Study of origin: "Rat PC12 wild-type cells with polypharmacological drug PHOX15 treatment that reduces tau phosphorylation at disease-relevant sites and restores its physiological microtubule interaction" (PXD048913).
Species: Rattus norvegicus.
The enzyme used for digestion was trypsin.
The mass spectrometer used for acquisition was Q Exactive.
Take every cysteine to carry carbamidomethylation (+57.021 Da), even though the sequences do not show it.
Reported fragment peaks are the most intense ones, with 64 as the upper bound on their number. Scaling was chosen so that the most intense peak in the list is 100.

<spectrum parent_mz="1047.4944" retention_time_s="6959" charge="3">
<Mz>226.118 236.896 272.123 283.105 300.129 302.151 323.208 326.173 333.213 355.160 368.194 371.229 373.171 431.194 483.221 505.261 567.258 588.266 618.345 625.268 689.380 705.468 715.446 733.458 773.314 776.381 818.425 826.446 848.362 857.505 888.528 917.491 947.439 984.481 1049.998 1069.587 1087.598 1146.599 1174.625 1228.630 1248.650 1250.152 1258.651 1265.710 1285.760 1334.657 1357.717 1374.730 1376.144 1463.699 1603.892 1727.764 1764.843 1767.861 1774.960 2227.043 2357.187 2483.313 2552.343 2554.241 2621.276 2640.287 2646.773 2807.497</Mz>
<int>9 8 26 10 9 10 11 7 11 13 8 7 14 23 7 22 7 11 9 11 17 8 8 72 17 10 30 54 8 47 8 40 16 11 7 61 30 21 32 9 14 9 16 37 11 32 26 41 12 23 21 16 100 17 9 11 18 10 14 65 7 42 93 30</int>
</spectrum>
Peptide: [+42.0106]-SAATQSPVMQMASGNGASDRDPLPPGWEIK
Probability correct: 60%
Also possible: anything else (prob. 40%)
Marked peaks:
272.12: b3
355.16: b4-H2O
371.23: y3-H2O
373.17: b4
483.22: b5-H2O
588.27: b6
826.45: y7
1376.14: y26-NH3 2+
2640.29: y25
Likely interfering peptide: QGNIDNPPKTPLVPGFECSGIVEALGDSVK, charge 3, m/z 1046.86; its peaks: b3 300.13, y3 333.21, y5 505.26, y6 618.35, y7 689.38, y8 818.43, y9 917.49, y11 1087.60, y12 1174.63, y13 1334.66, b13 1374.73, y14 1463.70, y17 1764.84